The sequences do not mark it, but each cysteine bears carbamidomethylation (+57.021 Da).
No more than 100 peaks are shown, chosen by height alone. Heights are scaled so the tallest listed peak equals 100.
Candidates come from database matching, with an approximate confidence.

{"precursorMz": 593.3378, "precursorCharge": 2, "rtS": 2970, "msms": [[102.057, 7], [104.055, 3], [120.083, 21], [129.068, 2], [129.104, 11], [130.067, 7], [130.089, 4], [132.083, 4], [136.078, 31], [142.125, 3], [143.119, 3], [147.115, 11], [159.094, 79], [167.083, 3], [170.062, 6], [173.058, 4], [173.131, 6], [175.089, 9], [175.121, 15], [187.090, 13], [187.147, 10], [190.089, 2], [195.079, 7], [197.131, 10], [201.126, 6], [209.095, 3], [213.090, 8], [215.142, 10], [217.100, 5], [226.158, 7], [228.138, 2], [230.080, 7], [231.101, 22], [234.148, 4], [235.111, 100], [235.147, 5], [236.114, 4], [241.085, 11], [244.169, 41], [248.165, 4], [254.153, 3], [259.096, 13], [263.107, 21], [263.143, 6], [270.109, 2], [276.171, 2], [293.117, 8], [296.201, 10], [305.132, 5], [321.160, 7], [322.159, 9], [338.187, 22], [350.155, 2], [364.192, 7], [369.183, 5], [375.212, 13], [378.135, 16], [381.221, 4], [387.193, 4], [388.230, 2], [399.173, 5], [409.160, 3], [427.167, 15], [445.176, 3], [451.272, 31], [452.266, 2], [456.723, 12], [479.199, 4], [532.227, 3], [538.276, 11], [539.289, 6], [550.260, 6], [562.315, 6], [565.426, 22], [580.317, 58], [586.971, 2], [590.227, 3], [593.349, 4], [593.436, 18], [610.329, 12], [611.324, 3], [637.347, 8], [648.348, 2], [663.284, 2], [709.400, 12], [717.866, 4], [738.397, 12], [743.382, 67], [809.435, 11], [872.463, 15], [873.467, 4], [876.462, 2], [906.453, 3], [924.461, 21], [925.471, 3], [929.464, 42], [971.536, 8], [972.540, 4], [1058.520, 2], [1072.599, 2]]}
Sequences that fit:
1. LTVYVASAFSK, confident
Formula: C56H88N12O16; Calculated mass: 1184.6441 Da; Precursor mass error: +14.3 ppm; Intensity explained: 17%; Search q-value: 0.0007; Measured neutral mass: 1184.661 Da; Residues the ladder does not order: L1-T2, S7-A8
Fragment ions:
136.08: imm Y
120.08: imm F
872.46: y8
610.33: y6
709.40: y7
147.12: y1
129.10: y1-H2O
215.14: b2
296.20: b3-H2O
187.15: a2
197.13: b2-H2O
971.54: y9
364.19: y3-NH3
539.29: y5
130.09: y1-NH3
873.47: y8 isotope
972.54: y9 isotope
381.22: y3
234.15: y2
Probably co-isolated: DFDATVYMPK (2+, m/z 593.78): y2 244.17, b2 263.11, y3 375.21, b3 378.14, y4 538.28, y5 637.35, y6 738.40, y7 809.44, y8 924.46

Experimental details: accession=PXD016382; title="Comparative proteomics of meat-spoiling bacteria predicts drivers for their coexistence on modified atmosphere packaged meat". Sample details: material: bacterial cells; medium: meat simulation medium; time: exponential growth phase. Enzymatic digestion was performed using trypsin. Acquisition details: instrument Q Exactive HF-X, fragmentation HCD.